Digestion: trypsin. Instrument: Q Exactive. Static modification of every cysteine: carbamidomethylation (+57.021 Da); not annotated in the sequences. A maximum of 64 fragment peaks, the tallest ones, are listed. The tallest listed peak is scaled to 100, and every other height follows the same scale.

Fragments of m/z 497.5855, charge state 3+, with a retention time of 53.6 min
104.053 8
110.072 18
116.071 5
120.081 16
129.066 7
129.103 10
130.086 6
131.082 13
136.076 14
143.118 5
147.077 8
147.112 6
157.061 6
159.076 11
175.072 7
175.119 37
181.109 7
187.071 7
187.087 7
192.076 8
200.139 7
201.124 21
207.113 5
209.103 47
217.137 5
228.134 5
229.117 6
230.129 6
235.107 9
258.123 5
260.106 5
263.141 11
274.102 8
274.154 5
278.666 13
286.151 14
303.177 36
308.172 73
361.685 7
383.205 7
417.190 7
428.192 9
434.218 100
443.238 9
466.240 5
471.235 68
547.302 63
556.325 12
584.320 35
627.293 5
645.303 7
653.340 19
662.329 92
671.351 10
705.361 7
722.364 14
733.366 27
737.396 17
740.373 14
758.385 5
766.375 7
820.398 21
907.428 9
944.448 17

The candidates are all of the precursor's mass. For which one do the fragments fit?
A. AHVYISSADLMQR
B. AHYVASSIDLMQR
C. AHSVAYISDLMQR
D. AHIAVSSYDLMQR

Answer: A
b and y ion matches: 16 for A, 9 for B, 9 for C and 8 for D.

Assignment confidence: 99%
Labelled peaks: y1 (175.119), y2 (303.177), y3 (434.218), y4 (547.302), y4^2 (274.154), y5 (662.329), y6 (733.366), y7 (820.398), y8 (907.428), b2 (209.103), b3 (308.172), b4 (471.235), b5 (584.320), b6 (671.351), b7 (758.385), b9 (944.448), y2-17 (286.151), y3-17 (417.190), y5-17 (645.303), b6-18 (653.340), b7-18 (740.373), a2 (181.109), a4 (443.238), a5 (556.325), int SA-28 (131.082), int SS-28 (147.077), int SS-18 (157.061), int SA (159.076), int SS (175.072), int AD (187.071), int IS (201.124), int DL (229.117), int MQ (260.106), int VY (263.141), int SAD (274.102), imm M (104.053), imm H (110.072), imm Y (136.076)